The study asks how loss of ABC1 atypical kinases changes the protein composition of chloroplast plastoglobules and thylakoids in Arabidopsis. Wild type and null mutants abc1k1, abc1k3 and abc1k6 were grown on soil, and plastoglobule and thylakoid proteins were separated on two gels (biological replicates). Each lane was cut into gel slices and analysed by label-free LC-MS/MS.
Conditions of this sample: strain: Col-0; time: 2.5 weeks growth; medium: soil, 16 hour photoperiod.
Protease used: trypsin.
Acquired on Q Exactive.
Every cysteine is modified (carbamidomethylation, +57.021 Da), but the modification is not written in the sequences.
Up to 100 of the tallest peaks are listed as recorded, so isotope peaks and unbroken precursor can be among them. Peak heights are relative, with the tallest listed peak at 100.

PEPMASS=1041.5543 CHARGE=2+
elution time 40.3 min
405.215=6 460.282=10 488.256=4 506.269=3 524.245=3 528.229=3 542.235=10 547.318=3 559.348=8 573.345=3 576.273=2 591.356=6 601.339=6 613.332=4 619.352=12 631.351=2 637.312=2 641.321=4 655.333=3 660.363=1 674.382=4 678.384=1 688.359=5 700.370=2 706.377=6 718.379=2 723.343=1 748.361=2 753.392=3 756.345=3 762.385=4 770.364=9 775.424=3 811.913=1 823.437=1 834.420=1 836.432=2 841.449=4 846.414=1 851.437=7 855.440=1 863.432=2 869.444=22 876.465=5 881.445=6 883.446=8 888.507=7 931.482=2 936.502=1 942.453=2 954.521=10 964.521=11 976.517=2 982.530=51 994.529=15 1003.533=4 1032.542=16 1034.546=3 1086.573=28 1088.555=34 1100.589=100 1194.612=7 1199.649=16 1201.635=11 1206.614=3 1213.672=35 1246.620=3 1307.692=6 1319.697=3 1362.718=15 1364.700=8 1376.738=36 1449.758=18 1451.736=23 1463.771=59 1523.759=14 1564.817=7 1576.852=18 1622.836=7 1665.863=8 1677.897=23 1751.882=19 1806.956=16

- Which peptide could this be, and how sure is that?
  {"KFETLSYLPDLTDVELAK": "strong"}

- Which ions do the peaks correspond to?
  1100.589 is y10 | 1463.771 is y13 | 982.530 is b8 | 1376.738 is y12 | 1213.672 is y11 | 1677.897 is y15 | 869.444 is b7 | 1751.882 is b15 | 1576.852 is y14 | 1806.956 is y16 | 1523.759 is b13 | 619.352 is b5 | 964.521 is b8-H2O | 460.282 is y4 | 559.348 is y5 | 851.437 is b7-H2O | 1622.836 is b14 | 1194.612 is b10 | 888.507 is y8 | 601.339 is b5-H2O | 706.377 is b6 | 591.356 is a5 | 405.215 is b3 | 1307.692 is b11 | 674.382 is y6 | 488.256 is b4-H2O | 1003.533 is y9 | 762.385 is b13++ | 841.449 is a7 | 641.321 is int(PDLTDV) | 775.424 is y7 | 506.269 is b4 | 678.384 is a6

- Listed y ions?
  y4, y5, y6, y7, y8, y9, y10, y11, y12, y13, y14, y15 and y16.

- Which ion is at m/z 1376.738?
  m/z 1376.738 is labelled y12, which refers to the last 12 residues (YLPDLTDVELAK), charge 1+.

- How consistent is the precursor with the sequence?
  Referenced to the computed m/z of 1041.5539, the error is +0.4 ppm.